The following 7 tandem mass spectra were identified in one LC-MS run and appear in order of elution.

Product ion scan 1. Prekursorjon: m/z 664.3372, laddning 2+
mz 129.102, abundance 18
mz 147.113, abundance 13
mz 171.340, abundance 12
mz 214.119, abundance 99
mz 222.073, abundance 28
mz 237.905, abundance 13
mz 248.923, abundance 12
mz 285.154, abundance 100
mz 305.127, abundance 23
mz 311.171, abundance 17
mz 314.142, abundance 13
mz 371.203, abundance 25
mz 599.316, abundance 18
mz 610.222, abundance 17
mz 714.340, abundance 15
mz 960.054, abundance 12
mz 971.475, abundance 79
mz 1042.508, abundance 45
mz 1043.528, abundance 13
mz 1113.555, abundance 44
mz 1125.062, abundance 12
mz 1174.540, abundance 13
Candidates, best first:
* VNAAGSIDEVHSK via the M+1 peak 99%
Monoisotopic mass: 1325.6575 Da; Source protein: Thymidylate kinase (PSYICH_LOCUS10325, A0A9P0D4I4)
Assignments: 147.113 y1 +K, 371.203 y3 +HS, 599.316 y5 +EV, 714.340 y6 +D, 971.475 y9 +GSI, 1042.508 y10 +A, 1113.555 y11 +A, 214.119 b2 +VN, 285.154 b3 +A, 129.102 y1-H2O

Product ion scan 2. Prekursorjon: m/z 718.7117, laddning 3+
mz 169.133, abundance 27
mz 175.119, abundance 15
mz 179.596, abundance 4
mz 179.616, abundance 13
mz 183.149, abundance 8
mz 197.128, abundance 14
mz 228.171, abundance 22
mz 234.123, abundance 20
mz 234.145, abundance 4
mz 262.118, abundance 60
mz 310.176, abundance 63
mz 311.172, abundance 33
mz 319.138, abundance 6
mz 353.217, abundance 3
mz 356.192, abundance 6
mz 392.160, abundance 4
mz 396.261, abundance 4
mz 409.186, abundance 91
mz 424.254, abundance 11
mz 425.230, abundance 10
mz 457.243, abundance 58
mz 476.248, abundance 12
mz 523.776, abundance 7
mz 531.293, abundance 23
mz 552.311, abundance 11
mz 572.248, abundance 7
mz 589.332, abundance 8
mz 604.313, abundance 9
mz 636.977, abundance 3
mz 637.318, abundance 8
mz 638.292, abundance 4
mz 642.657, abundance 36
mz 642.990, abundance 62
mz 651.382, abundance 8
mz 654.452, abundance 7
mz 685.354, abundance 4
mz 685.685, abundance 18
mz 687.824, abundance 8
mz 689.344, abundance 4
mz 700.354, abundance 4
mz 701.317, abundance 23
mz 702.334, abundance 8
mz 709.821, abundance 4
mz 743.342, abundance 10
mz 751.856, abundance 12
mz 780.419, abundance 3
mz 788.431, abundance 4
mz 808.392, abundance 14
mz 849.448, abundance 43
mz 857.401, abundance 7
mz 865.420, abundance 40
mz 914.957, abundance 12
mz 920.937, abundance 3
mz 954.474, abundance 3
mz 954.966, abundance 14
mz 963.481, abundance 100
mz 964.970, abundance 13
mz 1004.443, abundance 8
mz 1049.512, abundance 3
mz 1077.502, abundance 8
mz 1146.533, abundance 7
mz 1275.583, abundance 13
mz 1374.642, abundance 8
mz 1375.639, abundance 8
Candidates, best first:
* VKPVNLQVEC(cam)HPYLNQSK via the M+1 peak 99%
Monoisotopic mass: 2152.1099 Da; Source protein: NADP-dependent oxidoreductase domain-containing protein (PSYICH_LOCUS5853, A0A9P0GD85)
Assignments: 234.145 y2 +SK, 476.248 y4 +NQ, 589.332 y5 +L, 849.448 y7 +PY, 425.230 y7 2+, 1146.533 y9 +C(cam)H, 1275.583 y10 +E, 638.292 y10 2+, 1374.642 y11 +V, 687.824 y11 2+, 751.856 y12 2+ +Q, 808.392 y13 2+ +L, 865.420 y14 2+ +N, 914.957 y15 2+ +V, 963.481 y16 2+ +P, 642.657 y16 3+, 685.354 y17 3+ +K, 228.171 b2 +VK, 743.342 y12-NH3 2+, 954.474 y16-H2O 2+, 954.966 y16-NH3 2+, 311.172 int. PVN, 356.192 int. NLQ, 424.254 int. PVNL, 552.311 int. PVNLQ, 651.382 int. PVNLQV, 642.990 y16 3+ isotope, 685.685 y17 3+ isotope, 1375.639 y11 isotope

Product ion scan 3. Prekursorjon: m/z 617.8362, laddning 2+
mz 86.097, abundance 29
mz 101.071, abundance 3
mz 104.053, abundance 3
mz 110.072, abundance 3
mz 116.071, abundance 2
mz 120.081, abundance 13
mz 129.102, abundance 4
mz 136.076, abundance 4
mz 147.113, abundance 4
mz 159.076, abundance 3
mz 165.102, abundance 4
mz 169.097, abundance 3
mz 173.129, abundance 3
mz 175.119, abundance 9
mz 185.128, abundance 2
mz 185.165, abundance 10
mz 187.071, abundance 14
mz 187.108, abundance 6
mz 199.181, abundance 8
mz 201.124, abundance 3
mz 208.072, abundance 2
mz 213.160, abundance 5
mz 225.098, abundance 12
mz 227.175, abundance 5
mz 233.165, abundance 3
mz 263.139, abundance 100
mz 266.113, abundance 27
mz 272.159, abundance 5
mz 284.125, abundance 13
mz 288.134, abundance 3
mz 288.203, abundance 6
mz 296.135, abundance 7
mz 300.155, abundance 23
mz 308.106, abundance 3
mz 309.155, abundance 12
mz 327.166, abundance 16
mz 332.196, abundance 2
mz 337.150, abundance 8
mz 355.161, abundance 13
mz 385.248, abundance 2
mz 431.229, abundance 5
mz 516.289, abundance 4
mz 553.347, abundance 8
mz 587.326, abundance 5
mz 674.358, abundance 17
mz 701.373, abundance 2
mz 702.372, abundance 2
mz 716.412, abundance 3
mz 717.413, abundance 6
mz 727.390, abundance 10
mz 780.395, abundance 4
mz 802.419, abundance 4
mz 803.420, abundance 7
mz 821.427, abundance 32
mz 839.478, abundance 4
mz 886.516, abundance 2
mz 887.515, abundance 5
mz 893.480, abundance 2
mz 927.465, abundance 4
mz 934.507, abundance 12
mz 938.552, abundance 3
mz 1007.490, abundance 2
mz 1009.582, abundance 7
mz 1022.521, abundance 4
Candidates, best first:
* GEIIFSANVQR via the M+1 peak 99%
Monoisotopic mass: 1232.6513 Da; Source protein: Glutamate receptor ionotropic, kainate 2 (PSYICH_LOCUS4845, A0A9P0G6A4)
Assignments: 175.119 y1 +R, 516.289 y4 +NVQ, 587.326 y5 +A, 674.358 y6 +S, 821.427 y7 +F, 934.507 y8 +I, 187.071 b2 +GE, 300.155 b3 +I, 803.420 y7-H2O, 159.076 a2, 272.159 a3, 86.097 imm(L/I), 101.071 imm(Q), 120.081 imm(F)

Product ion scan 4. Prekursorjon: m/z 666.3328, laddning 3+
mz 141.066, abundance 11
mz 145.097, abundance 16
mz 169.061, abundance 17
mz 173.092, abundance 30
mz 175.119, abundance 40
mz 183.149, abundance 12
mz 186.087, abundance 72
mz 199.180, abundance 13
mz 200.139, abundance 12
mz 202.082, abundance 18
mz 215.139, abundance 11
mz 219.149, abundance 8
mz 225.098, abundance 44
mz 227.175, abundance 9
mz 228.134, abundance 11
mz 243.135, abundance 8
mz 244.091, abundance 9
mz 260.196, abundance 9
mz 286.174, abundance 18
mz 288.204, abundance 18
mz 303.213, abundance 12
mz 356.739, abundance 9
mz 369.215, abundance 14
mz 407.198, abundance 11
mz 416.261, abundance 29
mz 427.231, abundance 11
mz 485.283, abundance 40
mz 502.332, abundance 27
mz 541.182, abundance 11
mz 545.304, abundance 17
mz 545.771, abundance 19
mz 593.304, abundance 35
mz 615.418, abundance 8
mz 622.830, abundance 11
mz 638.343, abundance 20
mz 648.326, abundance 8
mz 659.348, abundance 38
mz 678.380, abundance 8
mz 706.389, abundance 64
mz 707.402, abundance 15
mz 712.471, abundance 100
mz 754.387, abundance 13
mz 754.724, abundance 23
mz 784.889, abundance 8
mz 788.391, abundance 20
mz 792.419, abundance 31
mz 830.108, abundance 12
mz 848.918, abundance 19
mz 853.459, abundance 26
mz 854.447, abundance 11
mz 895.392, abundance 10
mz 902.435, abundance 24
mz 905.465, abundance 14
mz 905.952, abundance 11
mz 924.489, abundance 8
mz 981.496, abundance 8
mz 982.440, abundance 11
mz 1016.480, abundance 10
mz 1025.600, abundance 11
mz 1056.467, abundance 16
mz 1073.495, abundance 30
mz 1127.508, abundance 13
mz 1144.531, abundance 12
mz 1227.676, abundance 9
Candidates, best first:
* ANIGDC(cam)HAMGQQPITIIR via the M+2 peak 90%
Monoisotopic mass: 1993.9826 Da; Source protein: alanine transaminase (PSYICH_LOCUS15622, A0A9P0GGT7)
Assignments: 175.119 y1 +R, 288.204 y2 +I, 502.332 y4 +TI, 615.418 y5 +I, 712.471 y6 +P, 356.739 y6 2+, 1025.600 y9 +GQQ, 1227.676 y11 +AM, 848.918 y15 2+, 905.465 y16 2+ +I, 186.087 b2 +AN, 754.387 y13-NH3 2+, 169.061 b2-NH3, 902.435 b17-NH3 2+

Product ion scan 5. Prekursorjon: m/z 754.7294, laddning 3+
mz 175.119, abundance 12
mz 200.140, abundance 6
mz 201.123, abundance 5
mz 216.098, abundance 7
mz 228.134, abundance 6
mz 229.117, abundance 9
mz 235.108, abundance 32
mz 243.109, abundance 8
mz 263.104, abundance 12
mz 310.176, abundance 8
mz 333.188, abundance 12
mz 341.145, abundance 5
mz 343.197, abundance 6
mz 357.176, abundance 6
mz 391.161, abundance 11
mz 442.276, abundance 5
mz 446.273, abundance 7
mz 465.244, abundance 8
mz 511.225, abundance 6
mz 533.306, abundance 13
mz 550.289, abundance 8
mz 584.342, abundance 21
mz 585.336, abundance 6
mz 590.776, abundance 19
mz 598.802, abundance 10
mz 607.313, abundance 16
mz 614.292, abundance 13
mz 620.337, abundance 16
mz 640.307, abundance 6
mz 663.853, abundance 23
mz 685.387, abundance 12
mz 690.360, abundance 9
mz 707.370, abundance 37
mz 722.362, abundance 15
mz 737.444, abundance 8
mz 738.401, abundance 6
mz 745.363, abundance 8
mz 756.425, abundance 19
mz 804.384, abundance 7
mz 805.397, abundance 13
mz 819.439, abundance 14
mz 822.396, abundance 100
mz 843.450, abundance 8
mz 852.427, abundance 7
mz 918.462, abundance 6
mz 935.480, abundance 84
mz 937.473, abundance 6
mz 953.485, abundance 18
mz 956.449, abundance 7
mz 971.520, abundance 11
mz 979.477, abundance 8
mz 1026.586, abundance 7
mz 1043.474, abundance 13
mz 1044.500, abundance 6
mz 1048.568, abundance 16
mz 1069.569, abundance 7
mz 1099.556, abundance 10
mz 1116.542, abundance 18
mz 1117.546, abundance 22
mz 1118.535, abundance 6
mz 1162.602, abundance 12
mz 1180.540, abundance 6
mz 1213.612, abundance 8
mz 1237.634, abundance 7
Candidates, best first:
* KVDAGLTASQQNLLDSSSISAR via the M+1 peak 99%
Monoisotopic mass: 2260.1659 Da; Source protein: Spectrin alpha chain (PSYICH_LOCUS6512, A0A9P0G8J2)
Assignments: 175.119 y1 +R, 333.188 y3 +SA, 446.273 y4 +I, 533.306 y5 +S, 620.337 y6 +S, 707.370 y7 +S, 822.396 y8 +D, 935.480 y9 +L, 1048.568 y10 +L, 1162.602 y11 +N, 343.197 b3 +KVD, 584.342 b6 +AGL, 685.387 b7 +T, 756.425 b8 +A, 843.450 b9 +S, 971.520 b10 +Q, 550.289 b11 2+ +Q, 1213.612 b12 +N, 607.313 b12 2+, 663.853 b13 2+ +L, 804.384 y8-H2O, 918.462 y9-NH3, 598.802 b12-NH3 2+, 200.140 int. NL-CO, 201.123 int. SI, 216.098 int. SQ, 228.134 int. NL, 229.117 int. LD, 243.109 int. QN, 357.176 int. DAGL

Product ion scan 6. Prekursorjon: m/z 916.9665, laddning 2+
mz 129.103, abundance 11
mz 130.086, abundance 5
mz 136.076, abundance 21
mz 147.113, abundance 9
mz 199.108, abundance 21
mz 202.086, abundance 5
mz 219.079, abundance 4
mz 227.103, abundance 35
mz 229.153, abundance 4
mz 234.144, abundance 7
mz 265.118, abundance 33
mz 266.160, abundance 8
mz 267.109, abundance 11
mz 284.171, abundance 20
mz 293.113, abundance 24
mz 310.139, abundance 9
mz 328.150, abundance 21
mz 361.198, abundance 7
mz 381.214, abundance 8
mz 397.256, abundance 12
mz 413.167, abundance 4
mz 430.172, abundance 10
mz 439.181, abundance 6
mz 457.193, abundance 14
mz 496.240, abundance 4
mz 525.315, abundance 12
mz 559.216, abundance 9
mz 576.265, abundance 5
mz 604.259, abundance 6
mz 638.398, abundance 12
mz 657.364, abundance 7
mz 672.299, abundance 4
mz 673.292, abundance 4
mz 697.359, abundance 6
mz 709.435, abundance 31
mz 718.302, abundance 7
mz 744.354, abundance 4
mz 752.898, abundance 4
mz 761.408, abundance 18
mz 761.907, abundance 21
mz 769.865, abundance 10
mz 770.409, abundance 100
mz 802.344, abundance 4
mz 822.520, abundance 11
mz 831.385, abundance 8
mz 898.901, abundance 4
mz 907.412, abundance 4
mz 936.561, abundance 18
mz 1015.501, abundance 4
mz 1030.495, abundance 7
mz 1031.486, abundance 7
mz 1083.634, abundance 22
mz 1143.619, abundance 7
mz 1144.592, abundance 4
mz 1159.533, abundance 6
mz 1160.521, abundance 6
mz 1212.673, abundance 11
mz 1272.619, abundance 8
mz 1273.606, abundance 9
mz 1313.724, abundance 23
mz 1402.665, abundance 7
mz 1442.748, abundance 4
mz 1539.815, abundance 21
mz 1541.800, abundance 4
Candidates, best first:
* YEPETEFNIALQLHK via the M+1 peak 99%
Monoisotopic mass: 1830.9152 Da; Source protein: Ig-like domain-containing protein (PSYICH_LOCUS3602, A0A9P0CGF5)
Assignments: 147.113 y1 +K, 284.171 y2 +H, 397.256 y3 +L, 525.315 y4 +Q, 638.398 y5 +L, 709.435 y6 +A, 822.520 y7 +I, 936.561 y8 +N, 1083.634 y9 +F, 1212.673 y10 +E, 1313.724 y11 +T, 657.364 y11 2+, 1539.815 y13 +PE, 770.409 y13 2+, 293.113 b2 +YE, 129.103 y1-H2O, 130.086 y1-NH3, 266.160 y2-H2O, 761.408 y13-H2O 2+, 265.118 a2, 199.108 int. EP-CO, 227.103 int. EP, 310.139 int. PET-H2O, 328.150 int. PET, 457.193 int. EPET, 604.259 int. PETEF, 718.302 int. PETEFN, 136.076 imm(Y), 761.907 y13-H2O 2+ isotope

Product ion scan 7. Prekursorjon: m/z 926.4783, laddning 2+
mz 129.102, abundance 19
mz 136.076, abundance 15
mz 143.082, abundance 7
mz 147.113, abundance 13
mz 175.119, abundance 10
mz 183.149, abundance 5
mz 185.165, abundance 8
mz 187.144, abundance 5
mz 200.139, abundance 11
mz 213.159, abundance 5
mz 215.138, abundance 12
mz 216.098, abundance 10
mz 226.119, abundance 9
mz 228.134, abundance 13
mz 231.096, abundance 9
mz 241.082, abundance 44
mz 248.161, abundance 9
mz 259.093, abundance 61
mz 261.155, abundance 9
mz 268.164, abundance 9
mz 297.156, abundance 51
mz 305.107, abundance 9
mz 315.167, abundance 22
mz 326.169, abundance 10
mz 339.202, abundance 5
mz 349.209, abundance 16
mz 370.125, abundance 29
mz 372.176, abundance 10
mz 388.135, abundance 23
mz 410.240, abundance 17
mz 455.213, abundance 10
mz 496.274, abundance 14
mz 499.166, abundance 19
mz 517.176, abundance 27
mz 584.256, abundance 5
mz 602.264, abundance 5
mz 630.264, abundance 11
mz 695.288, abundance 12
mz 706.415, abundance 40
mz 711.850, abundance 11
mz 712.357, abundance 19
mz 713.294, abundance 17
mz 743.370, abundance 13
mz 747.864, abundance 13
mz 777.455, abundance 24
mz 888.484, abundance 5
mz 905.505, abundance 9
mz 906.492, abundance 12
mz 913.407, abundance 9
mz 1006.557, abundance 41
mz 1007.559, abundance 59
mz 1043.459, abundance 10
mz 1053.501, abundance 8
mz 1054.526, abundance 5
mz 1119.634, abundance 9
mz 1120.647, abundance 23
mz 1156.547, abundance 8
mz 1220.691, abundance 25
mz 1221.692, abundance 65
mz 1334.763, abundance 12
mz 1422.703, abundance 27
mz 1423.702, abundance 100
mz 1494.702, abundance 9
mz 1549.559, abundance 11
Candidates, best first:
* EEEEITITQAPIFTTK via the M+2 peak 99%
Monoisotopic mass: 1848.9357 Da; Source protein: Titin (PSYICH_LOCUS13344, A0A9P0D1M7)
Assignments: 147.113 y1 +K, 248.161 y2 +T, 349.209 y3 +T, 496.274 y4 +F, 706.415 y6 +PI, 777.455 y7 +A, 905.505 y8 +Q, 1006.557 y9 +T, 1119.634 y10 +I, 1220.691 y11 +T, 259.093 b2 +EE, 388.135 b3 +E, 517.176 b4 +E, 630.264 b5 +I, 129.102 y1-H2O, 888.484 y8-NH3, 241.082 b2-H2O, 370.125 b3-H2O, 499.166 b4-H2O, 713.294 b6-H2O, 231.096 a2, 602.264 a5, 297.156 int. QAP, 372.176 int. EEI, 410.240 int. QAPI, 1007.559 y9 isotope, 1120.647 y10 isotope, 1221.692 y11 isotope

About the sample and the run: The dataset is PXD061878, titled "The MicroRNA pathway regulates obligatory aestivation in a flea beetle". Species sampled: Psylliodes chrysocephalus. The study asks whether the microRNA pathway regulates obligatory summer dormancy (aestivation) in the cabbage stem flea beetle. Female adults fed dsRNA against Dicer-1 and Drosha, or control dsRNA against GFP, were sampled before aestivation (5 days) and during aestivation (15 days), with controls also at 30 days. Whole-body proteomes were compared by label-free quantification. Recorded for this sample: material: whole body, adult females (pool of 4). The digest was prepared with trypsin. Data were collected with HCD fragmentation on Q Exactive.